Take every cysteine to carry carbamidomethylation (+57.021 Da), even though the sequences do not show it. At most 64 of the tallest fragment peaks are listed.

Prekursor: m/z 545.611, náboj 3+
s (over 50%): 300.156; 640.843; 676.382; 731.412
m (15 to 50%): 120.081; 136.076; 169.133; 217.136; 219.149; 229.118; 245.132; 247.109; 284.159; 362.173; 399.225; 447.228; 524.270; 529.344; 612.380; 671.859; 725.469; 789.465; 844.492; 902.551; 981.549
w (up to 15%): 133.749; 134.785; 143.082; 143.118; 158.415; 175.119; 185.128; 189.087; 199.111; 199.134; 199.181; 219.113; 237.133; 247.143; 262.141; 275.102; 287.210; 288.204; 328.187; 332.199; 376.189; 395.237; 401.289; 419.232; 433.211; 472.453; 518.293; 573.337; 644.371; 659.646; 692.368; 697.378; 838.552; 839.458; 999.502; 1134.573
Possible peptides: {"EYDFVHLSAGDLLR": 0.99}
Mods: none
Formula: C74H111N19O23
Theoretical neutral mass: 1633.8100 Da
Explained intensity: 29%
Bond coverage: 9 of 13
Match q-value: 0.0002
Ion assignments:
F immonium: 120.081
Y immonium: 136.076
y1: 175.119
b2-H2O: 275.102
y2: 288.204
internal-DFV: 362.173
internal-GDLL: 399.225
y3: 401.289
y5: 573.337
y6: 644.371
y12++: 671.859
y7: 731.412
y8: 844.492
y9: 981.549

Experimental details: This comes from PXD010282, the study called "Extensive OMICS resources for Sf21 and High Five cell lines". The study covers Spodoptera frugiperda and Trichoplusia ni. Sample conditions: strain: High Five; material: cells; extract: tryptic peptides, high pH reversed-phase prefractionated; method: MaxQuant Andromeda peak list, HCD FTMS. The proteins had been digested by trypsin. Where isotope peaks gave a fragment's charge, it was converted to its singly charged m/z.